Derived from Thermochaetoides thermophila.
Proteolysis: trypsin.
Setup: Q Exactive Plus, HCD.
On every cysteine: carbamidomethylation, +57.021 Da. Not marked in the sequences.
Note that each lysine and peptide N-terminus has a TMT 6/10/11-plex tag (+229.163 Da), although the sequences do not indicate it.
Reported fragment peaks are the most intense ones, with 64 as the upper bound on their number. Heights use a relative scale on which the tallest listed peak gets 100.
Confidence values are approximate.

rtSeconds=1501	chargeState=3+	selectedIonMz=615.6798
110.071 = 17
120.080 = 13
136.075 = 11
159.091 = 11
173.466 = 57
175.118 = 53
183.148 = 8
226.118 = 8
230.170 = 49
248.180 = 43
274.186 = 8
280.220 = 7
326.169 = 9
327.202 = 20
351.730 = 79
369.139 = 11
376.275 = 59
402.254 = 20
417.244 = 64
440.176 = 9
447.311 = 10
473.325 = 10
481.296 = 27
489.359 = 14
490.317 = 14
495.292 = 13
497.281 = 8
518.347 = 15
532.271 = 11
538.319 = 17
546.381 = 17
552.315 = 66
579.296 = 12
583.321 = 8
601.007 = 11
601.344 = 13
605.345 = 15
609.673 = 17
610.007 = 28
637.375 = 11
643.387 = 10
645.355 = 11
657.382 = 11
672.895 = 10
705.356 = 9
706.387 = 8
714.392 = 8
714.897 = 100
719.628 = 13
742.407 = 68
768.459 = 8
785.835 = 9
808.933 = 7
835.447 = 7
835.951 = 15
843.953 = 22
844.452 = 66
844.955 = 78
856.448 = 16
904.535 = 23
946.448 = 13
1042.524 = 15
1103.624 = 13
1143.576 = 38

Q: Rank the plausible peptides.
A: KDTWNPLDLER
Certainty: confident

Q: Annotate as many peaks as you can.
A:
175.118,y1
417.244,y3
532.271,y4
645.355,y5
742.407,y6
856.448,y7
1042.524,y8
1143.576,y9
351.730,b2(2+)
402.254,b3(2+)
495.292,b4(2+)
1103.624,b5
552.315,b5(2+)
657.382,b7(2+)
714.897,b8(2+)
835.951,b10(2+)
706.387,b8-17(2+)
609.673,p-18(3+)
610.007,p-17(3+)
326.169,internal PLD
159.091,imm(W)
230.170,intact tag

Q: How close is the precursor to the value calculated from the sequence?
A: The error is -1.2 ppm relative to the theoretical m/z of 615.6805.

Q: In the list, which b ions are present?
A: b2, b3, b4, b5, b7, b8 and b10.